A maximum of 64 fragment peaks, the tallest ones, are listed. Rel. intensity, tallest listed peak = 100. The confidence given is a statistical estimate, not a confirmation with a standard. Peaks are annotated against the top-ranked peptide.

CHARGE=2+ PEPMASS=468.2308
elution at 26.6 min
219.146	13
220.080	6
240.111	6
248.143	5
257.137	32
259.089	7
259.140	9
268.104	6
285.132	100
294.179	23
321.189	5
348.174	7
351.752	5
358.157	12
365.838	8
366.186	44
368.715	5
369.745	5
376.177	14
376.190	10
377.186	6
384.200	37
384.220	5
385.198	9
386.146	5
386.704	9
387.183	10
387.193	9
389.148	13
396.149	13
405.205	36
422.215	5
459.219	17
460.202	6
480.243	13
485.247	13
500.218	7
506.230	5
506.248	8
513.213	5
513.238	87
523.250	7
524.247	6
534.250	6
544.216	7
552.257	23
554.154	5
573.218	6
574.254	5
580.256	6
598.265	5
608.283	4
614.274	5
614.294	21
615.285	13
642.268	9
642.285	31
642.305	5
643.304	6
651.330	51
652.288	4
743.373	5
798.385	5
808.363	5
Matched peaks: 257.137 -> a2; 259.089 -> int(EE); 285.132 -> b2; 294.179 -> y2; 358.157 -> int(VEE); 366.186 -> b3-H2O; 384.200 -> b3; 405.205 -> y3-H2O; 459.219 -> prec-H2O 2+; 485.247 -> a4; 513.238 -> b4; 534.250 -> y4-H2O; 552.257 -> y4; 642.285 -> b5; 651.330 -> y5; 798.385 -> y6
Peptide call: HFVEEFK (prob. 0.80)

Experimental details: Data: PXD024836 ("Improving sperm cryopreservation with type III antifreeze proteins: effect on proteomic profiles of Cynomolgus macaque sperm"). Conditions of this sample: organism: Macaca fascicularis; material: sperm. Proteins were subjected to digestion with trypsin. Measured on timsTOF Pro.